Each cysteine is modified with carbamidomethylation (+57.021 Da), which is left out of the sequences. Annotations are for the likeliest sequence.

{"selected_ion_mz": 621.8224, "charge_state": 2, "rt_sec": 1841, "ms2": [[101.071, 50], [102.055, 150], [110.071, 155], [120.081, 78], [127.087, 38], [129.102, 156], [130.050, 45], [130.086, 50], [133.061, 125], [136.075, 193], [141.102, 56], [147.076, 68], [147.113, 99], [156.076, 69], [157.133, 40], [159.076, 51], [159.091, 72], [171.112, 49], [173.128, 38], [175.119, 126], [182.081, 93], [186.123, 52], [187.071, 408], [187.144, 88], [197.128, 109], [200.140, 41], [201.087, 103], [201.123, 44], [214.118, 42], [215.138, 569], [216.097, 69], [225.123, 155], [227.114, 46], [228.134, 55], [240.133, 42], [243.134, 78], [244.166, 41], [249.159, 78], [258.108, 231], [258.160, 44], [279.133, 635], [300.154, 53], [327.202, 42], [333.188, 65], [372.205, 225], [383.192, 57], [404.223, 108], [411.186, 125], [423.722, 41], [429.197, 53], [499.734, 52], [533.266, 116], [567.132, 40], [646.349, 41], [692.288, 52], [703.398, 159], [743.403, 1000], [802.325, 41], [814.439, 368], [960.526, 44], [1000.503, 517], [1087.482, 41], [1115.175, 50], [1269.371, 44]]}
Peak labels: [(102.055, "a1"), (159.076, "internal-TG"), (171.112, "internal-LG"), (175.119, "y1"), (187.071, "internal-GE"), (201.087, "internal-EA"), (215.138, "a2"), (225.123, "b2-18"), (243.134, "b2"), (258.108, "internal-GEA"), (300.154, "b3"), (333.188, "y3"), (372.205, "y7(2+)"), (404.223, "y4"), (411.186, "b4-18"), (429.197, "b4"), (533.266, "y5"), (646.349, "y6"), (743.403, "y7"), (814.439, "y8"), (1000.503, "y10")]
Proposed sequence: ELGEAPLEATGR
ID confidence: 99%
Modifications: none
Matched intensity: 57%
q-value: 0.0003
Protein match: ESX-5 secretion system protein EccD5 (eccD5, P9WNP9)
Protein positions: 60-71

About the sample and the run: Species in the dataset: Homo sapiens and Mycobacterium tuberculosis H37Rv. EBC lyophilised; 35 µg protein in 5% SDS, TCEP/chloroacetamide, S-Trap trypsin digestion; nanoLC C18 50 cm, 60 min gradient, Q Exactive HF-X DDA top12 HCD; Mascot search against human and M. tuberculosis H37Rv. The sample: material: exhaled breath condensate; extract: total protein, trypsin digest. Proteins were digested with trypsin. Analysis was carried out on Q Exactive HF-X.